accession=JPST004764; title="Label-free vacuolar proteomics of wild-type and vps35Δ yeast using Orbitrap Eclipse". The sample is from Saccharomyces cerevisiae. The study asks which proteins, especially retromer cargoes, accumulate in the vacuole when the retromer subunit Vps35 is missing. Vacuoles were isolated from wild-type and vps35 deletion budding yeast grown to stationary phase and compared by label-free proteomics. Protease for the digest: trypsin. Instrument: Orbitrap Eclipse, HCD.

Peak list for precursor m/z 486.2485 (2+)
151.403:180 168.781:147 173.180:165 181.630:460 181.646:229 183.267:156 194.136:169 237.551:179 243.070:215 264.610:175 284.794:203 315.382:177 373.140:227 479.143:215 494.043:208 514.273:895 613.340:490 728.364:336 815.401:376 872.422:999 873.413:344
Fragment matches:
- y5, 514.273
- y6 +V, 613.340
- y7 +D, 728.364
- y8 +S, 815.401
- y9 +G, 872.422
Possible peptides: {"VGSDVGQGPR": "almost certain"}
PTMs: none | Monoisotopic mass: 970.4832 Da | Share of listed intensity explained: 47% | Bond coverage: 5 of 9 | Taxon: Saccharomyces cerevisiae | Residues whose order the peaks leave open: G6-R10